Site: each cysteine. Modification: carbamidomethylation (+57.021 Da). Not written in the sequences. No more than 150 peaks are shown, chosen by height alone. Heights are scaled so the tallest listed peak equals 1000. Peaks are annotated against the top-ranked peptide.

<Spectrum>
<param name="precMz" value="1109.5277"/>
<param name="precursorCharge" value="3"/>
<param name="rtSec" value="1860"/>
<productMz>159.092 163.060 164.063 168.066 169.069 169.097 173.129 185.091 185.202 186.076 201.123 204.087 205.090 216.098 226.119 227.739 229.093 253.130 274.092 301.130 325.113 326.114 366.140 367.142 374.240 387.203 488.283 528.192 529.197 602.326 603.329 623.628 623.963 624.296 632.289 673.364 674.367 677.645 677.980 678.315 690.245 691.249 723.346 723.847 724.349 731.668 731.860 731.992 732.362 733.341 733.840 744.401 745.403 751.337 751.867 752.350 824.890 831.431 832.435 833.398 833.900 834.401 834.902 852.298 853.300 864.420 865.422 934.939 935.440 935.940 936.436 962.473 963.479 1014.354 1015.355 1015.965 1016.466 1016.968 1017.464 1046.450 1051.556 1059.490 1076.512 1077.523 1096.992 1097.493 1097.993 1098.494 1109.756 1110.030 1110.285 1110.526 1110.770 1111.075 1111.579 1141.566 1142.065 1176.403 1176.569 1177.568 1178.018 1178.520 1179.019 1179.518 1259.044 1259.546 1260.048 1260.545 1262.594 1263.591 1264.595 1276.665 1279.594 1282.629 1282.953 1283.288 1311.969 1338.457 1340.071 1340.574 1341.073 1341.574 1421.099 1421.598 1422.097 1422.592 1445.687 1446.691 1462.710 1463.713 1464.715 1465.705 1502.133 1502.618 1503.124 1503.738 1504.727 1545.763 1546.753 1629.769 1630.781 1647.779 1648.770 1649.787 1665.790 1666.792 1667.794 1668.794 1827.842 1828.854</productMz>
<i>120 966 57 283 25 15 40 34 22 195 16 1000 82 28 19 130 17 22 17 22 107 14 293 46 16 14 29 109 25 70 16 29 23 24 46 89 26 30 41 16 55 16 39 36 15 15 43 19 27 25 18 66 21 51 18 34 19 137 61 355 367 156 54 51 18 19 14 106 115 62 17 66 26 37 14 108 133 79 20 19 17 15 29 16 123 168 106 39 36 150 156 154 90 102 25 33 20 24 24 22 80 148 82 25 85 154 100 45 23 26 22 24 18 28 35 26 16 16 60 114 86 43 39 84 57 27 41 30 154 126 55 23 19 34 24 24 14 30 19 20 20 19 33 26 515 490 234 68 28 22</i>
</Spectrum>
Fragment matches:
y2	253.130
y7	751.337
y15 2+	751.867
y8	864.420
y8 M+1	865.422
b11	1046.450
y11	1176.569
y11 M+1	1177.568
y25-H2O 2+	1262.594
y12	1263.591
y12 M+1	1264.595
y29-NH3 2+	1462.710
Candidate sequences: {"GSPGSIQGTTCPGTQLGPQPAASPSQLPADQSPH": "50%"}

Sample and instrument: Cleaved with trypsin. How were the ions fragmented? By HCD.